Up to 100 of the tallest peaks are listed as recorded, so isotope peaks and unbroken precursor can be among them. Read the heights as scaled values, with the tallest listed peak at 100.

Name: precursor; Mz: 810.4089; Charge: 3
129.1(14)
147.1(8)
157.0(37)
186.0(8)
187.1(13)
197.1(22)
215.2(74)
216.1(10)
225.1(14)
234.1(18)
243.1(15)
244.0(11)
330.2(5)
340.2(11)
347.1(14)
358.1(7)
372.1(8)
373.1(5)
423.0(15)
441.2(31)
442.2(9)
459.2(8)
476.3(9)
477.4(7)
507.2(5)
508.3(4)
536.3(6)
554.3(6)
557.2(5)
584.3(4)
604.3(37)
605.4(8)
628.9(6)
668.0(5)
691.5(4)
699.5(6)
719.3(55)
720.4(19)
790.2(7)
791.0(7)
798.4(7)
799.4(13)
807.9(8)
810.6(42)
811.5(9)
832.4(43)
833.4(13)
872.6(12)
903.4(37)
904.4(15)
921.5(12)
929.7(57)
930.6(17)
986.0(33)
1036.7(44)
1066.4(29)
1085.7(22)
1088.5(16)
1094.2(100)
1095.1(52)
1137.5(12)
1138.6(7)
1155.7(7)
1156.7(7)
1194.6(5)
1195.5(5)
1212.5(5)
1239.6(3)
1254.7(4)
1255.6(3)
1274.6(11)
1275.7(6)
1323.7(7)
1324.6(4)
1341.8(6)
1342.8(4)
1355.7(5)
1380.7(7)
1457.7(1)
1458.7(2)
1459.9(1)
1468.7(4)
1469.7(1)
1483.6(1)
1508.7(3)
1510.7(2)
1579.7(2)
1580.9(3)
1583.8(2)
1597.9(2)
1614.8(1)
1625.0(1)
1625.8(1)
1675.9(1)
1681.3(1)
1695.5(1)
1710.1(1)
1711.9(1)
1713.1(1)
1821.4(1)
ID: EIDTLNERLAGEGQAIDGAELSK - 0.99
Modified residues: none; Formula: C101H169N29O40; Intensity explained: 64%; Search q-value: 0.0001; From protein: WD repeat-containing protein 37 (Wdr37, Q8CBE3); Residues: 82-104; Organism: Mus musculus; Precursor neutral mass: 2428.205 Da; Order not shown by the fragments: E1-I2, L9-A10, G13-Q14, G18-A19
Fragment annotation: y1-H2O+ at 129.1, y1+ at 147.1, a2+ at 215.2, b2-H2O+ at 225.1, y2+ at 234.1, b2+ at 243.1, b3-H2O+ at 340.2, y3+ at 347.1, b3+ at 358.1, b4-H2O+ at 441.2, b4-H2O+ 13C at 442.2, b4+ at 459.2, y4+ at 476.3, b5-H2O+ at 554.3, y6+ at 604.3, y6+ 13C at 605.4, y13-H2O++ at 628.9, y7+ at 719.3, y7+ 13C at 720.4, b7-NH3+ at 798.4, y16++ at 807.9, y8+ at 832.4, y8+ 13C at 833.4, y17++ at 872.6, y9+ at 903.4, y9+ 13C at 904.4, y18++ at 929.7, y19++ at 986.0, y20++ at 1036.7, y11+ at 1088.5, y21++ at 1094.2, b10-H2O+ at 1137.5, b10+ at 1155.7, b11-H2O+ at 1194.6, b11+ at 1212.5, y13+ at 1274.6, y13+ 13C at 1275.7, b12+ at 1341.8, b12+ 13C at 1342.8, b13-H2O+ at 1380.7, y15+ at 1458.7, y15+ 13C at 1459.9, b14-H2O+ at 1508.7, b15-H2O+ at 1579.7, y16+ at 1614.8

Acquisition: This sample is of Mus musculus origin. Peptides were produced with trypsin as the protease. Acquisition: HCD on Orbitrap Fusion. Fragment m/z values are accurate only to about 0.5.